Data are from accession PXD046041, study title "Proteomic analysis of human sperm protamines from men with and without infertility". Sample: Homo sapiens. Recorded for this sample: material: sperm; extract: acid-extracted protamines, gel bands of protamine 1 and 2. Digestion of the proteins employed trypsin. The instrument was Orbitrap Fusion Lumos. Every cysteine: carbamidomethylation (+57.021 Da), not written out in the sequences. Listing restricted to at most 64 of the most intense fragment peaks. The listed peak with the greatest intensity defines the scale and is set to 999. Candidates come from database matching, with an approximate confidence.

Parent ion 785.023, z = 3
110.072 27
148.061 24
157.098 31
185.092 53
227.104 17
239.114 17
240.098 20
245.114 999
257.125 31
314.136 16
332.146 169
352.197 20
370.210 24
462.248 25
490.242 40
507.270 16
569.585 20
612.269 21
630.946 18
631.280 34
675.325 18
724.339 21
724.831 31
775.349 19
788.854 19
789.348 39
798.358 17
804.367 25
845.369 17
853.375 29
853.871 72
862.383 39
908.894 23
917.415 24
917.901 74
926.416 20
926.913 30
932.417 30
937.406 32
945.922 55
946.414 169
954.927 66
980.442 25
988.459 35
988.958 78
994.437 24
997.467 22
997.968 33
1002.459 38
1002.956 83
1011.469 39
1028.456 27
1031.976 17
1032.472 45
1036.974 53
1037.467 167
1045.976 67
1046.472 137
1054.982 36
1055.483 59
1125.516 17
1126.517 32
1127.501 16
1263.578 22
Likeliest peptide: QQLHGQEQGHHGQEEQGLSPE
Reliability: probable, 90%
Runners-up: none
Molecular formula: C96H145N33O37; Intensity explained: 78%; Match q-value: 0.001; From protein: Protamine-2 (PRM2, P04554); Location: 19-39; Organism: Homo sapiens; Peptide ends: one end was not made by the enzyme
Matched peaks: imm(H) 110.072, y(1)+ 148.061, int(SP-CO) 157.098, int(SP) 185.092, y(2)-H2O+ 227.104, b(2)-H2O+ 239.114, b(2)-NH3+ 240.098, y(2)+ 245.114, b(2)+ 257.125, y(3)-H2O+ 314.136, y(3)+ 332.146, b(3)-H2O+ 352.197, b(3)+ 370.210, b(4)-NH3+ 490.242, b(4)+ 507.270, b(6)-NH3+ 675.325, b(13)-H2O++ 724.339, b(13)-NH3++ 724.831, b(14)-H2O++ 788.854, b(14)-NH3++ 789.348, b(7)-NH3+ 804.367, b(15)-H2O++ 853.375, b(15)-NH3++ 853.871, b(15)++ 862.383, b(16)-H2O++ 917.415, b(16)-NH3++ 917.901, b(16)++ 926.416, b(16)++ M+1 926.913, b(8)-NH3+ 932.417, b(17)-H2O++ 945.922, b(17)-NH3++ 946.414, b(17)++ 954.927, b(9)-H2O+ 988.459, b(18)-H2O++ 1002.459, b(18)-NH3++ 1002.956, b(18)++ 1011.469, b(19)-H2O++ 1045.976, b(19)-NH3++ 1046.472, b(19)++ 1054.982, b(19)++ M+1 1055.483, b(10)-H2O+ 1125.516